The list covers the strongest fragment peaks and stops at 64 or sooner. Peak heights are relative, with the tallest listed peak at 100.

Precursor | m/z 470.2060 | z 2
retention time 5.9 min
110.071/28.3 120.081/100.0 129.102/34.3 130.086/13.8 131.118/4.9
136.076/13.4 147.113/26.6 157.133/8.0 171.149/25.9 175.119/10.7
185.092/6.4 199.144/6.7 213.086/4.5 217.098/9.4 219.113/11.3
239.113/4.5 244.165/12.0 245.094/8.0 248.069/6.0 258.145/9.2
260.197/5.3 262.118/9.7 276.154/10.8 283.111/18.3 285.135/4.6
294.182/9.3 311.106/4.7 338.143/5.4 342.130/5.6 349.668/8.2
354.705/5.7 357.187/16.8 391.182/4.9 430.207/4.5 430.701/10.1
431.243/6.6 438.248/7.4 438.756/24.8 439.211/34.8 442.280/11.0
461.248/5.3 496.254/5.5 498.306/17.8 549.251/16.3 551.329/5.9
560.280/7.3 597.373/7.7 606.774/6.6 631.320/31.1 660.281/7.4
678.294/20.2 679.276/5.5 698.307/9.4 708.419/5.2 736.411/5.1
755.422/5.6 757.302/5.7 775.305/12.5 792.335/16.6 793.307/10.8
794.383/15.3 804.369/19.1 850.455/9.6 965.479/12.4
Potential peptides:
  FNEGTDEK: 0.99
PTMs: none; Monoisotopic mass: 938.3981 Da; Intensity explained: 37%; Cleavages seen: 6 of 7; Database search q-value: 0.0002; Precursor neutral mass: 938.397 Da; Order not fixed by the main ion series: G4-T5
Annotation:
y1 +K	147.113
y2 +E	276.154
y3 +D	391.182
y5 +GT	549.251
y6 +E	678.294
y7 +N	792.335
b2 +FN	262.118
b7	793.307
y1-H2O	129.102
y1-NH3	130.086
y2-H2O	258.145
y6-H2O	660.281
y7-NH3	775.305
b2-NH3	245.094
F immonium	120.081
Likely interfering peptide: VVSC[Carbamidomethyl]DGGGGALGHPK/3 at m/z 470.90, with b2 199.144, y2 244.165, y4 438.248, y5 551.329, y8 736.411, y10 850.455, y11 965.479

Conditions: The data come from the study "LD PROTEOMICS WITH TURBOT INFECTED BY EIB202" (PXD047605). In terms of species, the sample is from Scophthalmus maximus. The sample: material: liver lipid droplets; time: 48 hours post-injection; treatment: PBS injection (control). The protease here was trypsin. The instrument was Q Exactive HF, and the fragmentation method was HCD.